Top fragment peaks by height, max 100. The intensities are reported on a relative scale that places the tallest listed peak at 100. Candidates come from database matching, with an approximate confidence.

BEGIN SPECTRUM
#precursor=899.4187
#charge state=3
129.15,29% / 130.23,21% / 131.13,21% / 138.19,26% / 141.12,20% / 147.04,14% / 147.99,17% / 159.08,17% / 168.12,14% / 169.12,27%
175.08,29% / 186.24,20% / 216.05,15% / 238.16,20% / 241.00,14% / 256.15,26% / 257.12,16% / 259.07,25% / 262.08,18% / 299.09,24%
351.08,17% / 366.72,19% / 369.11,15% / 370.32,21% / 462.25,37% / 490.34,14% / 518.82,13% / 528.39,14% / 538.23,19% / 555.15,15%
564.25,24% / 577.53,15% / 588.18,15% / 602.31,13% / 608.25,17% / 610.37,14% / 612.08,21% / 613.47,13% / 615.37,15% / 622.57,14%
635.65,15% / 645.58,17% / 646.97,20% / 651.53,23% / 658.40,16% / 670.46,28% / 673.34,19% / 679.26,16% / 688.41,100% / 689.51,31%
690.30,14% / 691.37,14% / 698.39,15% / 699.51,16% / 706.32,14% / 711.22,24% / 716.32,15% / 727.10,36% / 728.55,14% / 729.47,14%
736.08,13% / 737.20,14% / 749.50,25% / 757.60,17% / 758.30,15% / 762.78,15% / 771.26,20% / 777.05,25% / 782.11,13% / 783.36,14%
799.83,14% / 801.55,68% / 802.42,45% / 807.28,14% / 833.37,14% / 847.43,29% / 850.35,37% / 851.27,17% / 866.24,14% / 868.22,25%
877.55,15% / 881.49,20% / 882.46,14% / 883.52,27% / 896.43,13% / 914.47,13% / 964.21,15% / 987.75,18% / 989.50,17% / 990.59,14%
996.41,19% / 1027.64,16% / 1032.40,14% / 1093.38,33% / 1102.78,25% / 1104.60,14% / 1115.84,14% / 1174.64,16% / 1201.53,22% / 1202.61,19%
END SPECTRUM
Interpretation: SAPASPNHAGVLSAHSSGAQT(ph)PESLSR, probability 0.98
PTMs: phosphorylation on T21 | Molecular formula: C108H175N36O43P | Error: -0.3 ppm | Share of listed intensity explained: 24% | Taxon: Mus musculus
Fragment assignments: b2-H2O (141.12), b2 (159.08), y1 (175.08), b3-H2O (238.16), b3 (256.15), y2 (262.08), y4 (462.25), b7-NH3 (608.25), y6 (688.41), y6 isotope (689.51), b15++ (699.51), b9 (833.37), b19++ (850.35), b20++ (914.47), b11 (989.50), y21++ (1093.38), y12-H3PO4 (1201.53), y12-H3PO4 isotope (1202.61)

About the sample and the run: Species: Mus musculus. Tandem mass spectra were obtained on Orbitrap Fusion Lumos. Fragment tolerance: 0.5 m/z.